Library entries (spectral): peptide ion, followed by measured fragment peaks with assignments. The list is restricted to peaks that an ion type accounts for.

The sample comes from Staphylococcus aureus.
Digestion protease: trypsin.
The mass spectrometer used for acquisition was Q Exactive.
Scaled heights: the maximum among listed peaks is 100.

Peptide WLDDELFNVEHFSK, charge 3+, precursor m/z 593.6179
120.080[23] <imm F>
159.091[25] <imm W>
231.060[13] <int(DD)>
272.175[43] <a2>
285.134[15] <int(HF)>
300.170[14] <b2>
358.160[12] <int(DEL)>
360.102[43] <int(DDE)>
381.212[15] <y3>
473.186[28] <int(LDDE)>
518.272[35] <y4>
647.310[64] <y5>
746.380[47] <y6>
772.343[15] <b6>
860.424[100] <y7>
990.468[24] <y8-NH3>
1007.495[82] <y8>
1120.583[29] <y9>
1479.672[14] <y12>
Posterior probability: 99%